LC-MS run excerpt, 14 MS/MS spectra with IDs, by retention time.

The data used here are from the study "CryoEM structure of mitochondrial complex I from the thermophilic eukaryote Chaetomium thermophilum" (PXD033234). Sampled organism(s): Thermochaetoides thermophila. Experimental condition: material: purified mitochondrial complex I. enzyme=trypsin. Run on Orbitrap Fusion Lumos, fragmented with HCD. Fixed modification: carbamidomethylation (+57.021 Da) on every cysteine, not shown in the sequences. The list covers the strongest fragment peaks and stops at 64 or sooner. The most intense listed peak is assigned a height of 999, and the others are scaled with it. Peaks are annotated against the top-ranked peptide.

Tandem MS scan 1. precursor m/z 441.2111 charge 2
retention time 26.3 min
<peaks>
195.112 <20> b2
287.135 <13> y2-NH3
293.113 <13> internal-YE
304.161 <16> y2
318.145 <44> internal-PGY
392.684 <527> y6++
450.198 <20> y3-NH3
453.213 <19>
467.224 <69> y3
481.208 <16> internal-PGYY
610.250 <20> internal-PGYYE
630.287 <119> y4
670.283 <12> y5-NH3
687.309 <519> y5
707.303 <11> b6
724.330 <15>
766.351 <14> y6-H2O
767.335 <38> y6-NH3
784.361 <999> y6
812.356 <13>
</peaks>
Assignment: PPGYYER, probability 0.99
Molecular formula: C41H56N10O12; Theoretical neutral mass: 880.4079 Da; Protein: NADH-ubiquinone oxidoreductase-like protein (CTHT_0016630, G0S2B3); Location: 170-176

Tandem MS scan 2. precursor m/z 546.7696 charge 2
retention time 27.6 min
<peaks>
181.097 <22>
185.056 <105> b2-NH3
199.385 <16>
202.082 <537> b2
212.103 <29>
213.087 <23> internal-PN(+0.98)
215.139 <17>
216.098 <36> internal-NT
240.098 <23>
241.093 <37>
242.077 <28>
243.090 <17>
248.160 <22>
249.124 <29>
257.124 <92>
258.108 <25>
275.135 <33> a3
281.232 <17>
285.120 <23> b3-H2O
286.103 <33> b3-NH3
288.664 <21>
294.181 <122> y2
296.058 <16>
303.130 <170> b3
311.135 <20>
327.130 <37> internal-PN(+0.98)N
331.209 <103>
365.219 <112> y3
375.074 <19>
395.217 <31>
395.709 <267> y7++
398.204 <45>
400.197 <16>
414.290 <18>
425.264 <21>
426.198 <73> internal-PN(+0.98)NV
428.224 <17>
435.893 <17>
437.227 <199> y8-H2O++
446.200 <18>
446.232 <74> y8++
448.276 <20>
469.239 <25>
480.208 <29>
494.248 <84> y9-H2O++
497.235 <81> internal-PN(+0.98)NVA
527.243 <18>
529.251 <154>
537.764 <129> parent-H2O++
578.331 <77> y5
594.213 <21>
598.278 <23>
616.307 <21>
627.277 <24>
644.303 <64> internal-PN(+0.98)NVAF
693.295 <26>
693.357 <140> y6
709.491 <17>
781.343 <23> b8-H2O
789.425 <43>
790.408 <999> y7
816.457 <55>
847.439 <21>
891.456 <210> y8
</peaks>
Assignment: SNTPN(+0.98)NVAFK, probability 0.98
Molecular formula: C47H73N13O17; Theoretical neutral mass: 1091.5247 Da; Protein: Mitochondrial outer membrane protein porin (CTHT_0063120, G0SEB1); Location: 33-42

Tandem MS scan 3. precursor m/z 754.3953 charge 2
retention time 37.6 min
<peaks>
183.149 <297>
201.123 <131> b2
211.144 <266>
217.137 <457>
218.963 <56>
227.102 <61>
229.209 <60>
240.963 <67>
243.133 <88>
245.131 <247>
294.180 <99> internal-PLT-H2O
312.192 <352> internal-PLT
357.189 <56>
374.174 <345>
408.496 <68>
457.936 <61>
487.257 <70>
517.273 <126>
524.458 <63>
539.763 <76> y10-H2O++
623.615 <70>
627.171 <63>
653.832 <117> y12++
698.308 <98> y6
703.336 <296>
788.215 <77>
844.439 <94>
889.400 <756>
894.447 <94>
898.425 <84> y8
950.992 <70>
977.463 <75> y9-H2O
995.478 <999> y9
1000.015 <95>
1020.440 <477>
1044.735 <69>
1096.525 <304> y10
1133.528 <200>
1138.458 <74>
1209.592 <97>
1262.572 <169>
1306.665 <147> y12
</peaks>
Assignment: SLPLTPTVSEYGSR as its M+1 isotope, probability 0.90
Molecular formula: C66H107N17O23; Theoretical neutral mass: 1505.7726 Da; Protein: SUN domain-containing protein (CTHT_0022550, G0S4E7); Location: 811-824

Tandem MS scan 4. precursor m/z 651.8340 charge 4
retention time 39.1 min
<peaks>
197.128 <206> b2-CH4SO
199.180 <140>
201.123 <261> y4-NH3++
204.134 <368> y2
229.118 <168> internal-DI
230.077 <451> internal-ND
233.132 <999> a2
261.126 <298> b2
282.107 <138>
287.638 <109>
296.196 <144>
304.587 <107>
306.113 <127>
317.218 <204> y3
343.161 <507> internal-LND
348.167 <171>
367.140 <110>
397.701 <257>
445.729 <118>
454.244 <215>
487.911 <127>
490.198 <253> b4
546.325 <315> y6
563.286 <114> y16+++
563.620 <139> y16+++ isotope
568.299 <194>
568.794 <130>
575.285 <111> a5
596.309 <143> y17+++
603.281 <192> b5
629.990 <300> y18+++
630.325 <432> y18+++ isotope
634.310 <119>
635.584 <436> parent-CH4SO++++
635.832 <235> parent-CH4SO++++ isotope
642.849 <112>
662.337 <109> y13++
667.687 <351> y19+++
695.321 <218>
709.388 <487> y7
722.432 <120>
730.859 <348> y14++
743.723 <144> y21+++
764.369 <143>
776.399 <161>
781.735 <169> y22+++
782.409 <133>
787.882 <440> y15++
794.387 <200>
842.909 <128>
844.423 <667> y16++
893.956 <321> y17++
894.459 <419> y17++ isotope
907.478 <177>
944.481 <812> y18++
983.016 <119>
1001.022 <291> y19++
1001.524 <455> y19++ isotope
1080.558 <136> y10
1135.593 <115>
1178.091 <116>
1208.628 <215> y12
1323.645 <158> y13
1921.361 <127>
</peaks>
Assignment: M(+15.99)LNDIITVINHDGANEKYGATIGK as its M+1 isotope, probability 0.99
Molecular formula: C112H183N31O38S; Theoretical neutral mass: 2602.3061 Da; Protein: MICOS complex subunit MIC60 (CTHT_0073820, G0SHY5); Location: 333-356

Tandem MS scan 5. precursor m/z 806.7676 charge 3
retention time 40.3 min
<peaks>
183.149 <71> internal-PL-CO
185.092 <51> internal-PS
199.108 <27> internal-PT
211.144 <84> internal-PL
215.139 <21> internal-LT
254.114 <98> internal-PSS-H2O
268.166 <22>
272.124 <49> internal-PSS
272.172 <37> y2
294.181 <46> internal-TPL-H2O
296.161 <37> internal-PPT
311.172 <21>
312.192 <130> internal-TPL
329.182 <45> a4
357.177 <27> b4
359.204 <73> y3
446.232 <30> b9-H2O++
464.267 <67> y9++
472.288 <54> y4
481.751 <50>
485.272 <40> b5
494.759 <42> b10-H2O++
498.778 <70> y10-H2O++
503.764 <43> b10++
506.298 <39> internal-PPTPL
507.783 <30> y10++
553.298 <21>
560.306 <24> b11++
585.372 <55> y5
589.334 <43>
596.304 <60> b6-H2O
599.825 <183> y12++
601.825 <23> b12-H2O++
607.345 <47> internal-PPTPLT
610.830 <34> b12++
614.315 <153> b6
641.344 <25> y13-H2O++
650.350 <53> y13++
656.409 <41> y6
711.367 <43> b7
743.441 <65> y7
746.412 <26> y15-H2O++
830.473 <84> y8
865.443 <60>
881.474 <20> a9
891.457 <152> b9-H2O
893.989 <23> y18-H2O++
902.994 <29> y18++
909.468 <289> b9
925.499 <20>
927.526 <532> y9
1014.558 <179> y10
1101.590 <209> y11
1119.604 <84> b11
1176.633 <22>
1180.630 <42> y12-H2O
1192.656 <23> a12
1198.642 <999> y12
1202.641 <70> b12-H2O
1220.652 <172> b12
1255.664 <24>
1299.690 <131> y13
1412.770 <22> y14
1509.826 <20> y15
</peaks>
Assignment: AN(+0.98)GLKEPPTPLTPSSPSSALLSPR, probability 0.95
Molecular formula: C106H176N28O36; Theoretical neutral mass: 2417.2802 Da; Protein: Putative lipid-binding protein (CTHT_0056130, G0SC68); Location: 914-937

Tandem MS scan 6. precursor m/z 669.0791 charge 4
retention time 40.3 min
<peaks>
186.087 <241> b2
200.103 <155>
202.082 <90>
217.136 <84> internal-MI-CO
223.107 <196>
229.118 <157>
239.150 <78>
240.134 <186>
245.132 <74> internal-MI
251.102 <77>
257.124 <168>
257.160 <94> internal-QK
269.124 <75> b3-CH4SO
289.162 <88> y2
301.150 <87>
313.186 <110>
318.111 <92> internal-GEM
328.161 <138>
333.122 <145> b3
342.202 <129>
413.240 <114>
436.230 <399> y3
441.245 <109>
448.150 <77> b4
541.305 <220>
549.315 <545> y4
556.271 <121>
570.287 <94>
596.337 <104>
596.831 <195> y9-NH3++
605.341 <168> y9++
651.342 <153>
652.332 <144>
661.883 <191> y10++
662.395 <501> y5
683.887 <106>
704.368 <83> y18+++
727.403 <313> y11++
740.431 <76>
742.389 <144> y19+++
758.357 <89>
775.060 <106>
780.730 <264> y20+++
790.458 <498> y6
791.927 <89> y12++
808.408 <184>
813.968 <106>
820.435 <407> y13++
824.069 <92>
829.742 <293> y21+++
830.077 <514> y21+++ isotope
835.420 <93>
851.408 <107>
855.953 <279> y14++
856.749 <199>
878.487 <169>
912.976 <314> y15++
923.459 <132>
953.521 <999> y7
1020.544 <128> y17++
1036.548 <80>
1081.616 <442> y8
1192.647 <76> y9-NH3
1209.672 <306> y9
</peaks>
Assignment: NAM(+15.99)DNASKNAGEMIQKYQILFNR as its M+1 isotope, probability 0.99
Molecular formula: C113H182N34O37S2; Theoretical neutral mass: 2671.2847 Da; Protein: ATP synthase subunit gamma (CTHT_0057740, G0SCM3); Location: 253-275

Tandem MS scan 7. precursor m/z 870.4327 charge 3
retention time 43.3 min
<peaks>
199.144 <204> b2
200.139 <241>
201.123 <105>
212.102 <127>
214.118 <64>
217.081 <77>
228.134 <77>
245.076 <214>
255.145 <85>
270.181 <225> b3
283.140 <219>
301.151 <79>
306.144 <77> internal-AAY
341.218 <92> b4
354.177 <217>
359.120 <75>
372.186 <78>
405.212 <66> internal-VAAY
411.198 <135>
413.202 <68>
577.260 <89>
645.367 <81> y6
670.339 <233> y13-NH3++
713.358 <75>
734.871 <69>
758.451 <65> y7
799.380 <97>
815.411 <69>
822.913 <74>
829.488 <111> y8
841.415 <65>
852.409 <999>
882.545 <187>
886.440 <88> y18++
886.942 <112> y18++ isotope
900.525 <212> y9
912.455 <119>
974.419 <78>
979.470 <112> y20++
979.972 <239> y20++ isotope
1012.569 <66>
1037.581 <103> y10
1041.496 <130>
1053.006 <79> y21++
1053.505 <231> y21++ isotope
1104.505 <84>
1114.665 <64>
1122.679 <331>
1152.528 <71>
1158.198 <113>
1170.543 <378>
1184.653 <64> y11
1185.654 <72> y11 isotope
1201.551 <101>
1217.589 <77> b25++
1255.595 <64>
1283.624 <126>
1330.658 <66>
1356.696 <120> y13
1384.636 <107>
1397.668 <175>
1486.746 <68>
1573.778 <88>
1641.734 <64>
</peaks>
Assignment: VVAAYFGEGAASEGDFHAALNIAATR as its M+1 isotope, probability 0.99
Molecular formula: C116H174N32O37; Theoretical neutral mass: 2607.2718 Da; Protein: 2-oxoisovalerate dehydrogenase subunit alpha (CTHT_0043530, G0S8V2); Location: 242-267

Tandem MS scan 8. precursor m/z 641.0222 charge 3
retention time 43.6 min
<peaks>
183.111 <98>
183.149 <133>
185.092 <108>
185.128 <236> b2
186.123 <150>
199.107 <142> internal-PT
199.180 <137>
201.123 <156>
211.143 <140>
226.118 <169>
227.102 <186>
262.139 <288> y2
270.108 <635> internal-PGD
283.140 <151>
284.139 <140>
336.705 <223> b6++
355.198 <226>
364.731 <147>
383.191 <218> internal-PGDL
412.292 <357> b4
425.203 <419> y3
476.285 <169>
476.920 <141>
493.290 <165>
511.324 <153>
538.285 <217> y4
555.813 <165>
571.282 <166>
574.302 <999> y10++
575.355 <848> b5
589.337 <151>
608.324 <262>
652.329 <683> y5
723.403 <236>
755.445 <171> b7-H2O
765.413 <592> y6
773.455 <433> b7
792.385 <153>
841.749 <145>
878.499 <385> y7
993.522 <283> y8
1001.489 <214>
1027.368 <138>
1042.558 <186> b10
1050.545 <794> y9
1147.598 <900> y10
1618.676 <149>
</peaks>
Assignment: ALKVYPTPGDLINIYDK as its M+1 isotope, probability 0.99
Molecular formula: C90H142N20O26; Theoretical neutral mass: 1919.0404 Da; Protein: Mitochondrial import receptor subunit TOM20 (CTHT_0034620, G0S6E4); Location: 119-135

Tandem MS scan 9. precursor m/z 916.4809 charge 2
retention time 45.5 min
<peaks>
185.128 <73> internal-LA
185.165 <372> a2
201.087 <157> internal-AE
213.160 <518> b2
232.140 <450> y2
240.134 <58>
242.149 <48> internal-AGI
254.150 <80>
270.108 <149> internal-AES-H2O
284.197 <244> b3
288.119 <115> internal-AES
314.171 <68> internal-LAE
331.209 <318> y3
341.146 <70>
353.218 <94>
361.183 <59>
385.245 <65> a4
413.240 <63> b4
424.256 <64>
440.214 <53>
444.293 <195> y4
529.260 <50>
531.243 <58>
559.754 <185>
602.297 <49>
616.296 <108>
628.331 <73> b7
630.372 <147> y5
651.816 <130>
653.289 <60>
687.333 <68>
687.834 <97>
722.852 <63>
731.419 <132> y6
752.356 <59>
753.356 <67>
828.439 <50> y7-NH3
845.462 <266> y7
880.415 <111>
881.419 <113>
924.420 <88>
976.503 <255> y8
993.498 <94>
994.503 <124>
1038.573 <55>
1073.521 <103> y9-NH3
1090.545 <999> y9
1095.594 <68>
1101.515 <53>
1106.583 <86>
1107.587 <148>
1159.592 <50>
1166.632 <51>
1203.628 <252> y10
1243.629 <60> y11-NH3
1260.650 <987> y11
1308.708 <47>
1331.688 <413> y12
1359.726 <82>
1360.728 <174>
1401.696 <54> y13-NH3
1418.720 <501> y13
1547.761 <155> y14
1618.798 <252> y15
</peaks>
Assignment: VLAESAGINMNTWIVGR as its M+1 isotope, probability 0.99
Molecular formula: C80H131N23O24S; Theoretical neutral mass: 1829.9458 Da; Protein: Large ribosomal subunit protein mL46 (CTHT_0026130, G0S6B2); Location: 291-307

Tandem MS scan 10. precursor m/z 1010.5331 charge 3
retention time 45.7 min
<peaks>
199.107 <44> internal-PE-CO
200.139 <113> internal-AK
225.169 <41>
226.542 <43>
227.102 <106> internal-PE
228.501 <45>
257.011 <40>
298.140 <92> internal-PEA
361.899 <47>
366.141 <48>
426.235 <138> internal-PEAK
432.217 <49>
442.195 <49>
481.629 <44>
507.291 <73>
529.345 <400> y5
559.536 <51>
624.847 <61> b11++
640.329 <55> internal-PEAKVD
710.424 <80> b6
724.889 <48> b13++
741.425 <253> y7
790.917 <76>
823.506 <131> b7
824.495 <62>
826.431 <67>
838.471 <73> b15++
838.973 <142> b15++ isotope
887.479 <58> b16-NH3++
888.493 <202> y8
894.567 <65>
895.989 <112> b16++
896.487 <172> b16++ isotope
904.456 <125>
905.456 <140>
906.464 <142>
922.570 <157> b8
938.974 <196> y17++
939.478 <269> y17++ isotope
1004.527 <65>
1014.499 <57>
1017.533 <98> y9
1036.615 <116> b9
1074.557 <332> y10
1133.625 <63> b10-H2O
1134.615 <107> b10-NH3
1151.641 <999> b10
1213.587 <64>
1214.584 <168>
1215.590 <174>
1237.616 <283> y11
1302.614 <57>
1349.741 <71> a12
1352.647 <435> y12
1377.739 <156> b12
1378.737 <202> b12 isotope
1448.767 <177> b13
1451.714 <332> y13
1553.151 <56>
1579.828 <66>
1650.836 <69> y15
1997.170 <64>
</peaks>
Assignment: RPIELTLVNDPEAKVDYGEFPDLGLAR as its M+2 isotope, probability 0.99
Molecular formula: C136H215N35O43; Theoretical neutral mass: 3026.5713 Da; Protein: Dynamin-like GTPase MGM1, mitochondrial (MGM1, G0SGC7); Location: 288-314

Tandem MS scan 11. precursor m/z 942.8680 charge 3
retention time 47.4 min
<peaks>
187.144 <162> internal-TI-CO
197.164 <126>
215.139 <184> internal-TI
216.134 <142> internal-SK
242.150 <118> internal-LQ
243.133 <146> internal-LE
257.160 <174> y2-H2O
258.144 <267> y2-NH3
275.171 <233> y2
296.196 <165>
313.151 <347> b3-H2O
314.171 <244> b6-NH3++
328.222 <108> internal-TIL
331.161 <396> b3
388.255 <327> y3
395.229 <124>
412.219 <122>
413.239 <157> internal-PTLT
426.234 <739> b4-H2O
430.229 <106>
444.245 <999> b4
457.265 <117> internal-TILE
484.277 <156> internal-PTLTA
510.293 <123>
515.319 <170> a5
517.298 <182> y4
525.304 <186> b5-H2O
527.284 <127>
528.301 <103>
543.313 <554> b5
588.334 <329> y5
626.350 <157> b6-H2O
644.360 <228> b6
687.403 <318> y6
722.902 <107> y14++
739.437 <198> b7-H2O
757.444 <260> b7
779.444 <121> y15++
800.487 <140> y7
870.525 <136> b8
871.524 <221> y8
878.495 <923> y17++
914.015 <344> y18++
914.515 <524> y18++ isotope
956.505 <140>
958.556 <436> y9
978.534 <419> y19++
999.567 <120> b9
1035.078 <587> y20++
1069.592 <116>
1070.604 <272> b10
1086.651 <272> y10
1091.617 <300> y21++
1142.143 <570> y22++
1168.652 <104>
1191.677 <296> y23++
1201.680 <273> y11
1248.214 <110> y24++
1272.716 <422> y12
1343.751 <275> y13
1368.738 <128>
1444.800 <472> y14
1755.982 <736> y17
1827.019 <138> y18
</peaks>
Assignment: DSKLVTILEAPTLTAADKSAIVAELQK as its M+1 isotope, probability 0.99
Molecular formula: C125H217N31O42; Theoretical neutral mass: 2824.5797 Da; Protein: ATP synthase subunit 5, mitochondrial (CTHT_0005850, G0RY90); Location: 80-106

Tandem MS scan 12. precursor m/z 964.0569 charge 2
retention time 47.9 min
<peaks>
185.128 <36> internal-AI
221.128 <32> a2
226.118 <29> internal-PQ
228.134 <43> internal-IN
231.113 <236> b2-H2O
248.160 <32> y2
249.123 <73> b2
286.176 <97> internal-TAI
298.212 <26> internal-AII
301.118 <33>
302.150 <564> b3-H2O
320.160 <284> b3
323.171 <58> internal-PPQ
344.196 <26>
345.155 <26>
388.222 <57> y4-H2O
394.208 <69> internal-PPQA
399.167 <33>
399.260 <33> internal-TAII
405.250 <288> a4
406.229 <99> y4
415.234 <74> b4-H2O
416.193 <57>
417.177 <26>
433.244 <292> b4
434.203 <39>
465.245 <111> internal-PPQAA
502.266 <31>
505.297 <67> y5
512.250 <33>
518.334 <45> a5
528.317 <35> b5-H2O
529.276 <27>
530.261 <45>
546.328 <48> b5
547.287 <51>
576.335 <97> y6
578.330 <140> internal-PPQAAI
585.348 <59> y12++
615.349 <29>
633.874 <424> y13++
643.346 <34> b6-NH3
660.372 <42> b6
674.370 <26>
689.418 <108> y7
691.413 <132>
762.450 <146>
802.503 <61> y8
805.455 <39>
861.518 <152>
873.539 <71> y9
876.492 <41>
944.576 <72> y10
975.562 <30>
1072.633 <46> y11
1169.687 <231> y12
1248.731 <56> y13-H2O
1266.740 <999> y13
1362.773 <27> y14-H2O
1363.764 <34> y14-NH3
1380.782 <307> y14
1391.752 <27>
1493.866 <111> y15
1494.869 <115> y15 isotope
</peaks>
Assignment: FTAIINPPQAAILAVGTTK as its M+1 isotope, probability 0.99
Molecular formula: C89H148N22O25; Theoretical neutral mass: 1925.0986 Da; Protein: Dihydrolipoyllysine-residue acetyltransferase component of pyruvate dehydrogenase complex, mitochondrial (CTHT_0032020, G0S4X6); Location: 385-403

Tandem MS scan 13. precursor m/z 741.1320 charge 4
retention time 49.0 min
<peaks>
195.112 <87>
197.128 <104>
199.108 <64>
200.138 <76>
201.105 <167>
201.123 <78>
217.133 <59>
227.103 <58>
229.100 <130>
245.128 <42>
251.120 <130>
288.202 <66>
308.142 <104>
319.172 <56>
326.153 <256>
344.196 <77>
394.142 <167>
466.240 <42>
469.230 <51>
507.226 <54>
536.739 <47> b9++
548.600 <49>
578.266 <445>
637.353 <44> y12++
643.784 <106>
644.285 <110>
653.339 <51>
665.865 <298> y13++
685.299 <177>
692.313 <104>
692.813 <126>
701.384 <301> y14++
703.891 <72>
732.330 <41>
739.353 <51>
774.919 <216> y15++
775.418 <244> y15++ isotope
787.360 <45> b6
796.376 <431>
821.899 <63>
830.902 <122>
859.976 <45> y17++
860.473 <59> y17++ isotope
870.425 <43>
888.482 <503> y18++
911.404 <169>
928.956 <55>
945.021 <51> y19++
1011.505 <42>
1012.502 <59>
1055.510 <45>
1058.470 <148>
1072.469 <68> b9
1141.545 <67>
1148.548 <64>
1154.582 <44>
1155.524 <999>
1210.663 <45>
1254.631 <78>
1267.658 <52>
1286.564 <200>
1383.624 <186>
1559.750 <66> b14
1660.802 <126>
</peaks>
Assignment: EKEDWVNNGIGGLFAGATMGLTTGRIPR as its M+1 isotope, probability 0.90
Molecular formula: C129H206N38O40S; Theoretical neutral mass: 2959.4974 Da; Protein: NADH-ubiquinone oxidoreductase-like protein (CTHT_0016630, G0S2B3); Location: 81-108

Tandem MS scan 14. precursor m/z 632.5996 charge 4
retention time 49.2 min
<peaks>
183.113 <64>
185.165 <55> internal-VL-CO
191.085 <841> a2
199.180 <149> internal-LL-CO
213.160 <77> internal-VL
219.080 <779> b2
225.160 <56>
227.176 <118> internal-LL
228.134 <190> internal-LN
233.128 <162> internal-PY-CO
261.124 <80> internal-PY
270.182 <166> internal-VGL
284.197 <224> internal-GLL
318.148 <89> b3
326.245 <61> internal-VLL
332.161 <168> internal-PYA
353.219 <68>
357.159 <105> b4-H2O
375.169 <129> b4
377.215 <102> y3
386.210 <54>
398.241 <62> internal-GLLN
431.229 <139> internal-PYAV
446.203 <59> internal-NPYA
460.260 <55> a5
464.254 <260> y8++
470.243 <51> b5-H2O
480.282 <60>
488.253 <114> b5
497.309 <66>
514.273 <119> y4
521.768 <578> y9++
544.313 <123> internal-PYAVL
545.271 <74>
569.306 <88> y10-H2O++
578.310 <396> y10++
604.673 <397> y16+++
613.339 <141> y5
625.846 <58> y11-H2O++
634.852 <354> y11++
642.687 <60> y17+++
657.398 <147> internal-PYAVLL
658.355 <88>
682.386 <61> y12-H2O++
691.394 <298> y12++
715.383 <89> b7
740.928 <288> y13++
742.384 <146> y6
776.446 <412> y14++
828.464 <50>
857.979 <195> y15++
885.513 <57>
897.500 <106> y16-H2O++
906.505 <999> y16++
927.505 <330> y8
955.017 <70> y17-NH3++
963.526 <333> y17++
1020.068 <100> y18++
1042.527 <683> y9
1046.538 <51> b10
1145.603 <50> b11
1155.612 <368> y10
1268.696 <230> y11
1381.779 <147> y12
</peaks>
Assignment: SMVGLLNPYAVLLLN(+0.98)GKEVHTTR as its M+1 isotope, probability 0.90
Molecular formula: C113H188N30O33S; Theoretical neutral mass: 2525.3676 Da; Protein: Putative lipid-binding protein (CTHT_0056130, G0SC68); Location: 600-622